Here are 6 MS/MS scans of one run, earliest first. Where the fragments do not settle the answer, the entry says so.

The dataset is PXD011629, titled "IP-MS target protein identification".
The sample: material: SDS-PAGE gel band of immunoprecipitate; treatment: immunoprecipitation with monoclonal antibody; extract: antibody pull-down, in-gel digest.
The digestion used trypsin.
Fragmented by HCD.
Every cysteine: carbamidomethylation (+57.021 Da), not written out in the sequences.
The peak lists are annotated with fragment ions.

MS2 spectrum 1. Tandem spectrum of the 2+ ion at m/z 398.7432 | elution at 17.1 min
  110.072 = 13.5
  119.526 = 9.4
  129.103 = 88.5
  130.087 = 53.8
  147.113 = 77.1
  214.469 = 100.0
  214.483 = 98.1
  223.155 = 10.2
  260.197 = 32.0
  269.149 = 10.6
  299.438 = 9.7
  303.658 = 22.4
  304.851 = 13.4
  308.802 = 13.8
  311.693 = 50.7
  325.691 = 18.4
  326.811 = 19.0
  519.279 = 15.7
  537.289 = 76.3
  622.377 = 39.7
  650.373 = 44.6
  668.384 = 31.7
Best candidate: no confident match

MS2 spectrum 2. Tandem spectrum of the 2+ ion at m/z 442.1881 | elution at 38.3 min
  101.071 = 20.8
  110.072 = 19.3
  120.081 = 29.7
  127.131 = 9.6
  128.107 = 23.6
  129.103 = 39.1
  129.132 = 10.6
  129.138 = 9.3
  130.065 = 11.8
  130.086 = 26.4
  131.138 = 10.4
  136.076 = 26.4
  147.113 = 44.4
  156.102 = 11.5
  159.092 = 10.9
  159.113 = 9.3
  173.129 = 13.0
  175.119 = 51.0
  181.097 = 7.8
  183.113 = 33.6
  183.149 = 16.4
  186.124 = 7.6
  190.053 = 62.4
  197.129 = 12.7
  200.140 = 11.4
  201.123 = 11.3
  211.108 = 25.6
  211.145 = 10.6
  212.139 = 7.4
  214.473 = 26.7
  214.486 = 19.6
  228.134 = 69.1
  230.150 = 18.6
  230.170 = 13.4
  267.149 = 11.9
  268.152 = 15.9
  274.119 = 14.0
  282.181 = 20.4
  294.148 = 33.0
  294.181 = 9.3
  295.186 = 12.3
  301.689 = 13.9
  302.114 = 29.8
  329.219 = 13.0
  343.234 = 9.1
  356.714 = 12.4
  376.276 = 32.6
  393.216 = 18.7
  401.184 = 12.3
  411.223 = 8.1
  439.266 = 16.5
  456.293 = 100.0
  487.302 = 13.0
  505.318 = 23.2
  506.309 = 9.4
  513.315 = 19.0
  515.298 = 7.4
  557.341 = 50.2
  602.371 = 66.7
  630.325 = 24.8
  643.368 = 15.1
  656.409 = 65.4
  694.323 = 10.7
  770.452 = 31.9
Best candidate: no confident match

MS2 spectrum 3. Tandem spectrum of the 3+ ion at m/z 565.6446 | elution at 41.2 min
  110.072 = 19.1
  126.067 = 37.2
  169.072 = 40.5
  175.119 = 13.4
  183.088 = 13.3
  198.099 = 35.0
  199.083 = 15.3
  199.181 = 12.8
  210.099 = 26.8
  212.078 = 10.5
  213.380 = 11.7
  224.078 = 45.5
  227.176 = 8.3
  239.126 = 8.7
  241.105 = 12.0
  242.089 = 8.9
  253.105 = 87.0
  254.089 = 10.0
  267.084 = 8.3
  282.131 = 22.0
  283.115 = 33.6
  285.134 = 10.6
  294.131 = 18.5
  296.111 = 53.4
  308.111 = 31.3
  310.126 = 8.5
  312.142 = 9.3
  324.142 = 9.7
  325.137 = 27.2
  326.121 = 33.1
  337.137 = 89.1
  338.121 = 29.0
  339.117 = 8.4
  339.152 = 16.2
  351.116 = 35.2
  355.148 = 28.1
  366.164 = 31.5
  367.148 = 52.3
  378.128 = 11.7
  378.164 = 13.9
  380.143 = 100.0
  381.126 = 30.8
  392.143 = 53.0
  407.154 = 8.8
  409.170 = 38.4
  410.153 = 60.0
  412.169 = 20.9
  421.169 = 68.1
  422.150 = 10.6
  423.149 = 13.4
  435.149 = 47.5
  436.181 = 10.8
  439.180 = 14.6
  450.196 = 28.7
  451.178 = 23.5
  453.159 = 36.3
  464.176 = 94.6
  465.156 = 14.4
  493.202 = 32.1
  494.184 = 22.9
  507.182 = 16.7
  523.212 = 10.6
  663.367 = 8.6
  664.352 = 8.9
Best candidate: no reliable match

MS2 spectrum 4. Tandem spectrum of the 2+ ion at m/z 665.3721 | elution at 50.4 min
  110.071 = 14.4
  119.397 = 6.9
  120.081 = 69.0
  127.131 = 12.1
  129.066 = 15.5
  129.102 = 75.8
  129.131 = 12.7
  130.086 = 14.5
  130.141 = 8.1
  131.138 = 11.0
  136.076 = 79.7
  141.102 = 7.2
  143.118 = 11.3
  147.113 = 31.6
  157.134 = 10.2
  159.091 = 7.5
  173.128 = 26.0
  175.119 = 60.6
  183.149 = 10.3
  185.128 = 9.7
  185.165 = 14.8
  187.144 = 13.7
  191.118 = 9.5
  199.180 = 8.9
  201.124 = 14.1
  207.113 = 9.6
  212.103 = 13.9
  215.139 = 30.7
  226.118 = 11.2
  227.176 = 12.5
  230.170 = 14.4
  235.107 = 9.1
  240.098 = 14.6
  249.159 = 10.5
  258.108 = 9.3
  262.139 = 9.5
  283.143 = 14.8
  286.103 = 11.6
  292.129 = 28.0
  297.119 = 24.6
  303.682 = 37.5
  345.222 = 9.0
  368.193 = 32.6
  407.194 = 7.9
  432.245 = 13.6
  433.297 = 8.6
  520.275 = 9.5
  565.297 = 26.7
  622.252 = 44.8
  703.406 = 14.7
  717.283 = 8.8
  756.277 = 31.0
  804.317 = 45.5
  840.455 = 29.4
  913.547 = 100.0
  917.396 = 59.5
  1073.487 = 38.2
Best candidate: unknown

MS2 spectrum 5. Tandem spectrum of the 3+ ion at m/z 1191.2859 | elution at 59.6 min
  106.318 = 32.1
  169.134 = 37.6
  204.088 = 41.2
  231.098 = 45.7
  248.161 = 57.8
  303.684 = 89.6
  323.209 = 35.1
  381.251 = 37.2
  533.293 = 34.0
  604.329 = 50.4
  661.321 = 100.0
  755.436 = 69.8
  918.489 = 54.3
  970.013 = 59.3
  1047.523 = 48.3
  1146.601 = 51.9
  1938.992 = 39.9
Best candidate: no peptide assigned

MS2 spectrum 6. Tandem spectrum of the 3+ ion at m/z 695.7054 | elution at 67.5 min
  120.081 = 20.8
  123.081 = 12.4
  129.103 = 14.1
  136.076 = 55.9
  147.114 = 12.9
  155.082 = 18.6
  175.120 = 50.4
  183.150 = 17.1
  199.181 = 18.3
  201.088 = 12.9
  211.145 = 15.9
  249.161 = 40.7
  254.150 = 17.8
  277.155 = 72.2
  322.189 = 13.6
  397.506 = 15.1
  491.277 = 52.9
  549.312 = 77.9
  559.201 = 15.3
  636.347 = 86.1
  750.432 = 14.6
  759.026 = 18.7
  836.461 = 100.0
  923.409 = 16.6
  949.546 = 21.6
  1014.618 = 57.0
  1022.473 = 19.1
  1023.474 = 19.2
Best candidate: no reliable match